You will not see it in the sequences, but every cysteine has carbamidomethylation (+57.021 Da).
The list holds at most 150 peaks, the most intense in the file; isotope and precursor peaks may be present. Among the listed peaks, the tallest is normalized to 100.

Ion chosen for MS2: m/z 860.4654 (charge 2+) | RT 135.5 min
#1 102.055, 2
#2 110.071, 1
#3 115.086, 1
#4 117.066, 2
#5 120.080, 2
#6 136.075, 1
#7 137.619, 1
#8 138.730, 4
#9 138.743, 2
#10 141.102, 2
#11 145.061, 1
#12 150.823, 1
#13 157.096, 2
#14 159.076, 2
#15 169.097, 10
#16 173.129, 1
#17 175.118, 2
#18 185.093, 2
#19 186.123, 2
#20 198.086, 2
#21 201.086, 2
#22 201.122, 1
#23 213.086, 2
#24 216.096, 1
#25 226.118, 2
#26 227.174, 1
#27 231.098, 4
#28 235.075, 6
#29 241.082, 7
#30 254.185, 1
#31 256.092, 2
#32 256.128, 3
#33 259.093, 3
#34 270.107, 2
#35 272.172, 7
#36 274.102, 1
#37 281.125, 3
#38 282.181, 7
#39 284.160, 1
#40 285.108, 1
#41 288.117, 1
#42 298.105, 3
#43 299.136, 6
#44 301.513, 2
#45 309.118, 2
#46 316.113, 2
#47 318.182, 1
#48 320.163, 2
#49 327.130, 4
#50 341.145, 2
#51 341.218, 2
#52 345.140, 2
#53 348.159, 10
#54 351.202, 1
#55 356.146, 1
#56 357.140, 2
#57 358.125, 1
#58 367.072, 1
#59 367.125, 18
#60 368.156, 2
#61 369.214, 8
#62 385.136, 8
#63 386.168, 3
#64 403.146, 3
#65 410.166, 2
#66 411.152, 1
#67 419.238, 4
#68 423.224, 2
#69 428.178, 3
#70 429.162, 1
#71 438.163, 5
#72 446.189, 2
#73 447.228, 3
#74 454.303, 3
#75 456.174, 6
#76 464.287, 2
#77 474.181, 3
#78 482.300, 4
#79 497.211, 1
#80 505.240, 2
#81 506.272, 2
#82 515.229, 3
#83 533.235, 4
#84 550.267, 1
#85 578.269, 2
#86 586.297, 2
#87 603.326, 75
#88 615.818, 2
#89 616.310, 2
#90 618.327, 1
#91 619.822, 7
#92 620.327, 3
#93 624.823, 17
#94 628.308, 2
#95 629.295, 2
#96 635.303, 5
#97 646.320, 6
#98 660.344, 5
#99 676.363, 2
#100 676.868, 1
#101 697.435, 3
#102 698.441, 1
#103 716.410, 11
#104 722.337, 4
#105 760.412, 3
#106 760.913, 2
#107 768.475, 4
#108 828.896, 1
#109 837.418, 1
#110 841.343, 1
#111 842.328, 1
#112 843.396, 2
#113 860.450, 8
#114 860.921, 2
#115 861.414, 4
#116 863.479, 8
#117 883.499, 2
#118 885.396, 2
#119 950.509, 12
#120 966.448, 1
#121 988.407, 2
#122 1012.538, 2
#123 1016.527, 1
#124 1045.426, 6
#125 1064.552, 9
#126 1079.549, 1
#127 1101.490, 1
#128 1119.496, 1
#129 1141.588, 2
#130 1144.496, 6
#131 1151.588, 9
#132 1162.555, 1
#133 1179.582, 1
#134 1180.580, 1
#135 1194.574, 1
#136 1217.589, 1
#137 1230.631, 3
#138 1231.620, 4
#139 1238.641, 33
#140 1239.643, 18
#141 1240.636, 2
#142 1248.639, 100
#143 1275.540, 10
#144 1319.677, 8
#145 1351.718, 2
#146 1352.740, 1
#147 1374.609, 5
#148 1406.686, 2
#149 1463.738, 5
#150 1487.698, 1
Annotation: 102.06 -> immonium E, 173.13 -> a2, 175.12 -> y1, 201.12 -> b2, 341.22 -> a4, 351.20 -> b4-H2O, 369.21 -> b4, 454.30 -> a5, 464.29 -> b5-H2O, 482.30 -> b5, 619.82 -> y11 2+, 620.33 -> y11 2+ isotope, 676.36 -> y12 2+, 676.87 -> y12 2+ isotope, 697.44 -> y6, 698.44 -> y6 isotope, 760.41 -> y14 2+, 760.91 -> y14 2+ isotope, 768.48 -> y7, 883.50 -> y8, 1012.54 -> y9, 1141.59 -> y10, 1238.64 -> y11, 1239.64 -> y11 isotope, 1240.64 -> y11 2nd isotope, 1351.72 -> y12
Call: LSPALPEEDAPVVNIR
Conf.: 0.90
Formula: C76H126N20O25; Error: -2.4 ppm; Cleavages seen: 9 of 15; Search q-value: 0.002; Organism: Gallus gallus; Residues the ladder does not order: L1-S2, P3-A4, P11-I15

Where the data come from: Experimental condition: organism: Gallus gallus; fraction: high-pH fraction 7. The protease used was trypsin. The spectra come from Q Exactive, and fragmentation was by HCD.